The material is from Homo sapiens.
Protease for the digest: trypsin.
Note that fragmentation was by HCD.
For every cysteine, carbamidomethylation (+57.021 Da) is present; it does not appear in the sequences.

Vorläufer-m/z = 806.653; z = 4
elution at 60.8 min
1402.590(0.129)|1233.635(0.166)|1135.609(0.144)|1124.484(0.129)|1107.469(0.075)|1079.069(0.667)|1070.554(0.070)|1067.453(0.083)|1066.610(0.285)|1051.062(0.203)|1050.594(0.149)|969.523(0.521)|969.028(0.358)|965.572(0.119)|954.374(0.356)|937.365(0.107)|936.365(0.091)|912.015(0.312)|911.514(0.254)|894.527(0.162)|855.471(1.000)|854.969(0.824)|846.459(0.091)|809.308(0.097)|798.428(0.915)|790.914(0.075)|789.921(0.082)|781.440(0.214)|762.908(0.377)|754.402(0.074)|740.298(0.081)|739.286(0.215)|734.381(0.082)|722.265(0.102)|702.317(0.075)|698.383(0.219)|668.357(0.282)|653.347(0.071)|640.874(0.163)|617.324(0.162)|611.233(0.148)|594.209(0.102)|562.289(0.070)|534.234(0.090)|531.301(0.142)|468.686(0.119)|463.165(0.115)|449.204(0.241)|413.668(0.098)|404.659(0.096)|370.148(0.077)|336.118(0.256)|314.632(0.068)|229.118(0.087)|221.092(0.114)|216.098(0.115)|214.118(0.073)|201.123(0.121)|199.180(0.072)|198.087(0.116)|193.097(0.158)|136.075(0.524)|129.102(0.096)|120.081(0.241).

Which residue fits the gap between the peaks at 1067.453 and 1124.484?
The gap equals 57.031 and corresponds to glycine (G), which has a residue mass of 57.021.

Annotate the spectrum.
y4 531.301 | y5 668.357 | y6 781.440 | y7 894.527 | y8 965.572 | y9 1066.610 | y11++ 640.874 | y12++ 698.383 | y13++ 762.908 | y14++ 798.428 | y15++ 854.969 | y16++ 911.514 | y17++ 969.028 | y19++ 1079.069 | y20++ 1135.609 | b5 611.233 | b6 739.286 | b8 954.374 | b9 1067.453 | b10 1124.484 | b12 1402.590 | y1-H2O 129.102 | y13-NH3++ 754.402 | y14-NH3++ 789.921 | y15-NH3++ 846.459 | y19-NH3++ 1070.554 | b4-NH3 463.165 | b5-NH3 594.209 | b6-NH3 722.265 | b8-H2O 936.365 | b8-NH3 937.365 | b10-NH3 1107.469 | internal-GY-CO 193.097 | internal-QS-H2O 198.087 | internal-DI-CO 201.123 | internal-QS 216.098 | internal-GY 221.092 | internal-DI 229.118 | internal-GYD 336.118 | internal-IGYD 449.204 | imm F 120.081 | imm Y 136.075 | y15++ 13C 855.471 | y16++ 13C 912.015 | y17++ 13C 969.523

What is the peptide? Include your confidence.
- QFGM(ox)MQSQIGYDILAEDTITALLHNNRK (85%)
- QFGMM(ox)QSQIGYDILAEDTITALLHNNRK (15%)
The site of the modification is ambiguous.

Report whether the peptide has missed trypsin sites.
The chain stayed uncut after R27, which makes 1.